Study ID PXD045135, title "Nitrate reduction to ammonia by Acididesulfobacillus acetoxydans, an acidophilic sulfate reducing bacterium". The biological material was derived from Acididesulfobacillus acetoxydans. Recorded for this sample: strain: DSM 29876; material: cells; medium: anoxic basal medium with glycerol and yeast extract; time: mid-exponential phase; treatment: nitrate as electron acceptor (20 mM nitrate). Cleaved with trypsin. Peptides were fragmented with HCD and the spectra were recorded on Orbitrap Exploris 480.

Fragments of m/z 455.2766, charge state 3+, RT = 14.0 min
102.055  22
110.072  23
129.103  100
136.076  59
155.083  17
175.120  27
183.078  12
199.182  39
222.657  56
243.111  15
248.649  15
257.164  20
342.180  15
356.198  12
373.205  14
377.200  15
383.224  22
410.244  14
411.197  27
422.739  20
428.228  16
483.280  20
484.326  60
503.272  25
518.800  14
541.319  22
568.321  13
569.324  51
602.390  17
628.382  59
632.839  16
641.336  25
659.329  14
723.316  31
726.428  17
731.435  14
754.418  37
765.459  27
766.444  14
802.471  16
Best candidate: IITASIHPDKIR [99%]
Mods: none | Chemical formula: C61H106N18O17 | Calculated monoisotopic mass: 1362.7983 Da | Bond coverage: 6 of 11 | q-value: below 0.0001 | Protein's organism: Acididesulfobacillus acetoxydans | Precursor neutral mass: 1362.808 Da
What each peak is:
102.055  22 = n/a
110.072  23 = imm(H)
129.103  100 = n/a
136.076  59 = n/a
155.083  17 = n/a
175.120  27 = y1
183.078  12 = n/a
199.182  39 = a2
222.657  56 = n/a
243.111  15 = n/a
248.649  15 = n/a
257.164  20 = y4-18^2
342.180  15 = n/a
356.198  12 = n/a
373.205  14 = n/a
377.200  15 = n/a
383.224  22 = y6^2
410.244  14 = n/a
411.197  27 = n/a
422.739  20 = n/a
428.228  16 = n/a
483.280  20 = y8^2
484.326  60 = n/a
503.272  25 = n/a
518.800  14 = y9^2
541.319  22 = n/a
568.321  13 = n/a
569.324  51 = y10^2
602.390  17 = n/a
628.382  59 = y5
632.839  16 = n/a
641.336  25 = n/a
659.329  14 = n/a
723.316  31 = n/a
726.428  17 = n/a
731.435  14 = n/a
754.418  37 = n/a
765.459  27 = n/a
766.444  14 = n/a
802.471  16 = n/a